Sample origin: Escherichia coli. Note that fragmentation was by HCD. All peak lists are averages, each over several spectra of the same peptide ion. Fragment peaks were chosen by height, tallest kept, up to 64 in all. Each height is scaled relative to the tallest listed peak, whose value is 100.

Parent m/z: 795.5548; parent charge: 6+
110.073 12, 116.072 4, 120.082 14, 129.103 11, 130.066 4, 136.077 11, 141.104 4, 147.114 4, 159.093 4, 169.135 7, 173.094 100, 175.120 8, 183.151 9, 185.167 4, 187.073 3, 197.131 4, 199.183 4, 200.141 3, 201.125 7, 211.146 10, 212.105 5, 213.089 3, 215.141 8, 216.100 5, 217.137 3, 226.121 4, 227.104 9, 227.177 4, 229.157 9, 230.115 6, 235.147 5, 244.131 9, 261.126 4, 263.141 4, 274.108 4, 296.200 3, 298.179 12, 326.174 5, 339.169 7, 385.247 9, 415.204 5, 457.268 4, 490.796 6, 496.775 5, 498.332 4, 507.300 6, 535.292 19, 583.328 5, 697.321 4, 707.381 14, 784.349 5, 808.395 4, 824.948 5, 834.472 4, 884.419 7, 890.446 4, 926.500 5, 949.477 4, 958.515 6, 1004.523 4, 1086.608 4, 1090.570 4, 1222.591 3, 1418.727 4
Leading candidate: VYRNDYDQTHTPMFHQMEGLIVDTN[Deamidated]ISFTNLKGTLHDFLR
Conf.: very low
Close rivals: VYRN[Deamidated]DYDQTHTPMFHQMEGLIVDTNISFTNLKGTLHDFLR (very low); VYRNDYDQTHTPMFHQMEGLIVDTNISFTN[Deamidated]LKGTLHDFLR (very low)
Annotated peaks for the first candidate:
110.073 12 imm H, 116.072 4 n/a, 120.082 14 imm F, 129.103 11 n/a, 130.066 4 n/a, 136.077 11 imm Y, 141.104 4 n/a, 147.114 4 n/a, 159.093 4 n/a, 169.135 7 n/a, 173.094 100 n/a, 175.120 8 y1+, 183.151 9 n/a, 185.167 4 n/a, 187.073 3 n/a, 197.131 4 n/a, 199.183 4 n/a, 200.141 3 n/a, 201.125 7 n/a, 211.146 10 n/a, 212.105 5 n/a, 213.089 3 n/a, 215.141 8 n/a, 216.100 5 n/a, 217.137 3 n/a, 226.121 4 n/a, 227.104 9 n/a, 227.177 4 n/a, 229.157 9 n/a, 230.115 6 n/a, 235.147 5 a2+, 244.131 9 n/a, 261.126 4 n/a, 263.141 4 b2+, 274.108 4 n/a, 296.200 3 n/a, 298.179 12 n/a, 326.174 5 n/a, 339.169 7 n/a, 385.247 9 n/a, 415.204 5 n/a, 457.268 4 n/a, 490.796 6 n/a, 496.775 5 n/a, 498.332 4 n/a, 507.300 6 n/a, 535.292 19 y9-NH3++, 583.328 5 n/a, 697.321 4 b11++, 707.381 14 n/a, 784.349 5 b19+++, 808.395 4 n/a, 824.948 5 y14++, 834.472 4 n/a, 884.419 7 n/a, 890.446 4 n/a, 926.500 5 n/a, 949.477 4 n/a, 958.515 6 y8+, 1004.523 4 n/a, 1086.608 4 y9+, 1090.570 4 n/a, 1222.591 3 n/a, 1418.727 4 n/a